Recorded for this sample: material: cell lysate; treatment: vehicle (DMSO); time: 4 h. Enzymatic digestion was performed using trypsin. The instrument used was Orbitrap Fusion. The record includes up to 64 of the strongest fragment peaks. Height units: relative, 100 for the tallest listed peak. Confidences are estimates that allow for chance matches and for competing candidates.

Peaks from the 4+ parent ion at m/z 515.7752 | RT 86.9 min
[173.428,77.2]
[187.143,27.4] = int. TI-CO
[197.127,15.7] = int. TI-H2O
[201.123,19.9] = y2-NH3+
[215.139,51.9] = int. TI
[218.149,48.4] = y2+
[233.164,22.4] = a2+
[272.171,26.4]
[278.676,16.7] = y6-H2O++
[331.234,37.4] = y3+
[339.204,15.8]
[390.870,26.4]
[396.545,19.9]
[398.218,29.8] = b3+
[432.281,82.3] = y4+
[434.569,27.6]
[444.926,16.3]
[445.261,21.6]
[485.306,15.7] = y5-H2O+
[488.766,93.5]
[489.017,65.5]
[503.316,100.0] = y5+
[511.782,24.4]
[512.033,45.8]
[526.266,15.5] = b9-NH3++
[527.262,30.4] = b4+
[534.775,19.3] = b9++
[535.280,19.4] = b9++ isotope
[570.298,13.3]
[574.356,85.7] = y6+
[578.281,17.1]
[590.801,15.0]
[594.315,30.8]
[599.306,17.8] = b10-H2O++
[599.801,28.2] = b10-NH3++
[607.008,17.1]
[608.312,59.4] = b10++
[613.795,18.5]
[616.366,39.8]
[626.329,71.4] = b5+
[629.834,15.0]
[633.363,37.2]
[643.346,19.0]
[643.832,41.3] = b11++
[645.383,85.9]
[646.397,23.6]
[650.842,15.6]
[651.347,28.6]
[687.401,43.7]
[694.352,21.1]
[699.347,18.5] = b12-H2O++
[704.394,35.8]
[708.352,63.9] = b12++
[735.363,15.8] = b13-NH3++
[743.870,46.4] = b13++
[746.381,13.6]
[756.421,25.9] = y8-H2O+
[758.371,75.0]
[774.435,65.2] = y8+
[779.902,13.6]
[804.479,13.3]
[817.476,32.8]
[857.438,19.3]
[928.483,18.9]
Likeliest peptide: FIHEVKEGQFAEAAATIAK
How sure: firm
Elemental formula: C94H146N24O28
Calculated monoisotopic mass: 2059.0738 Da
Precursor error: -1.0 ppm
Matched intensity: 49%
Bond coverage: 12 of 18
Protein match: Glutamate synthase (NADPH), homotetrameric (gltA, C0CXS8)
Taxon: [Clostridium] asparagiforme
Precursor neutral mass: 2059.072 Da
Residues whose order the peaks leave open: F1-H3, K6-Q9, A18-K19